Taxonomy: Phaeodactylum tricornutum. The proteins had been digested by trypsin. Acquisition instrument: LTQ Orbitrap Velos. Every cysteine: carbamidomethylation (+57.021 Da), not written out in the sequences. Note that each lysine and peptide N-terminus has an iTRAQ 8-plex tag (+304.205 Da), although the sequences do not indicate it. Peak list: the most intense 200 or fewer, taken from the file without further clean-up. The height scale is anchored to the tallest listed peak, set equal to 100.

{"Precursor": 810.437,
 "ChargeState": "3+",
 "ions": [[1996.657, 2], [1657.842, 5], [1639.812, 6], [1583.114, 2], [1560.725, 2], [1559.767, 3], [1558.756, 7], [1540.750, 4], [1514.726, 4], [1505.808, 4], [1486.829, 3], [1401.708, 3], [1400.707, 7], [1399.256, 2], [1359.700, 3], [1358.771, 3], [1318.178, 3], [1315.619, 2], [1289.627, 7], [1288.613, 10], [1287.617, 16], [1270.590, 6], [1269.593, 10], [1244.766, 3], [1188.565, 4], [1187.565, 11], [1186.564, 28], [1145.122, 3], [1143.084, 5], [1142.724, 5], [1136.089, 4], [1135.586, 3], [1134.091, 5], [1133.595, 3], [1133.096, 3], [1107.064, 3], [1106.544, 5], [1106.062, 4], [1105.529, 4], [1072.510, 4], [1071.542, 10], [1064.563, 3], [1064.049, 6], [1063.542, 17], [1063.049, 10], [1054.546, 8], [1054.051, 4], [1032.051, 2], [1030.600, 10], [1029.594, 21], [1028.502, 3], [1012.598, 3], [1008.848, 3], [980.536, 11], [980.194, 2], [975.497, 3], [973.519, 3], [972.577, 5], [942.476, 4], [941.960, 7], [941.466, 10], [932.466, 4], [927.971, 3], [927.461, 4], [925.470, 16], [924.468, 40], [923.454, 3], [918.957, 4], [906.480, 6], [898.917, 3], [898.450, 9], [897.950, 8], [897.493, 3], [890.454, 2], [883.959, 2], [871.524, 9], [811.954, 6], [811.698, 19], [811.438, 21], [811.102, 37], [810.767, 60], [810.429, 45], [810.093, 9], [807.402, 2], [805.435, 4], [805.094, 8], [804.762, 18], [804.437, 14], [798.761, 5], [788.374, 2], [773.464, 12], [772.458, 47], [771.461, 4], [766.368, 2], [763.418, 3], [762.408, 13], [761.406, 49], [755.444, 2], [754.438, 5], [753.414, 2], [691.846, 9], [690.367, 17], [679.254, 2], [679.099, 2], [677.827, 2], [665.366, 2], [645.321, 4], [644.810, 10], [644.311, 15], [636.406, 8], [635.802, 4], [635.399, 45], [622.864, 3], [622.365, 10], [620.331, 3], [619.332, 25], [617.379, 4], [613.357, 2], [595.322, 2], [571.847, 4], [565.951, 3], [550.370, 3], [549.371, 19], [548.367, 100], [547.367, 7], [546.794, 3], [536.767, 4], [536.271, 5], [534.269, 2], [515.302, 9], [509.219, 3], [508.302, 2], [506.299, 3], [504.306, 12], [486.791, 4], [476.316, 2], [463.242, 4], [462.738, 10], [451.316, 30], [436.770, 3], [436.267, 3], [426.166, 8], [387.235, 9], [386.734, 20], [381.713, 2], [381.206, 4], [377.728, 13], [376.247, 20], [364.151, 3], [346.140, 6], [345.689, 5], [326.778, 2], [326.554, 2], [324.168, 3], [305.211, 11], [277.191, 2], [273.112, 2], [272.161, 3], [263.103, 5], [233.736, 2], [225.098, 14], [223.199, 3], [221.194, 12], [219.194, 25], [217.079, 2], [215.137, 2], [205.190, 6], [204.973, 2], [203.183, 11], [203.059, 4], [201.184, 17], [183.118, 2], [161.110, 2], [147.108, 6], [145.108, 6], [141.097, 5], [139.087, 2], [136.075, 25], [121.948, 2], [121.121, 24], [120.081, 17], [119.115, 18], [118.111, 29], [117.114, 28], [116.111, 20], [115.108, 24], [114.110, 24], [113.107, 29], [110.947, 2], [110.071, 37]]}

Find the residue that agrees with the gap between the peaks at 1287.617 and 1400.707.
The gap amounts to 113.090; the matching residue is leucine or isoleucine (L/I) at residue mass 113.084.

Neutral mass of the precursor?
2428.289 Da. Working: subtract the proton mass 1.00728 from the m/z, then multiply by 3.

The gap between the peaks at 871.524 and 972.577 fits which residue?
The gap is 101.053, which matches threonine (T), residue mass 101.048.

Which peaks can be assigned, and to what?
451.316 [y1]; 548.367 [y2]; 635.399 [y3]; 772.458 [y4]; 386.734 [y4++]; 871.524 [y5]; 436.267 [y5++]; 972.577 [y6]; 486.791 [y6++]; 1029.594 [y7]; 515.302 [y7++]; 571.847 [y8++]; 622.365 [y9++]; 1358.771 [y10]; 1505.808 [y11]; 753.414 [y11++]; 376.247 [b1]; 504.306 [b2]; 619.332 [b3]; 690.367 [b4]; 761.406 [b5]; 924.468 [b6]; 1071.542 [b7]; 1186.564 [b8]; 1287.617 [b9]; 1400.707 [b10]; 1558.756 [b12]; 1657.842 [b13]; 897.950 [b14++]; 941.466 [b15++]; 617.379 [y3-H2O]; 754.438 [y4-H2O]; 377.728 [y4-H2O++]; 506.299 [y7-H2O++]; 613.357 [y9-H2O++]; 1269.593 [b9-H2O]; 1540.750 [b12-H2O]; 1639.812 [b13-H2O]; 932.466 [b15-H2O++]; 476.316 [a2]; 804.437 [parent-H2O+++]; 810.429 [parent+++]; 215.137 [TL internal]; 217.079 [DT internal]; 225.098 [HS internal]; 263.103 [FD internal]; 272.161 [TLG internal]; 324.168 [VHS internal]; 346.140 [FDT-H2O internal]; 364.151 [FDT internal]; 426.166 [YFD internal]; 110.071 [imm. H]; 136.075 [imm. Y]; 305.211 [cleaved tag]; 113.107 [reporter ion]; 114.110 [reporter ion]; 115.108 [reporter ion]; 116.111 [reporter ion]; 117.114 [reporter ion]; 118.111 [reporter ion]; 119.115 [reporter ion]; 121.121 [reporter ion]; 387.235 [y4++ isotope]; 549.371 [y2 isotope]; 550.370 [y2 2nd isotope]; 620.331 [b3 isotope]; 622.864 [y9++ isotope]; 636.406 [y3 isotope]; 755.444 [y4-H2O isotope]; 762.408 [b5 isotope]; 763.418 [b5 2nd isotope]; 773.464 [y4 isotope]; 810.767 [parent+++ isotope]; 811.102 [parent+++ 2nd isotope]; 811.438 [parent+++ 3rd isotope]; 898.450 [b14++ isotope]; 925.470 [b6 isotope]; 941.960 [b15++ isotope]; 1030.600 [y7 isotope]; 1187.565 [b8 isotope]; 1188.565 [b8 2nd isotope]; 1270.590 [b9-H2O isotope]; 1288.613 [b9 isotope]; 1289.627 [b9 2nd isotope]; 1401.708 [b10 isotope]; 1559.767 [b12 isotope]

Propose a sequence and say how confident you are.
AQDAAYFDTLGTVHSPK
Confidence in the match: 99%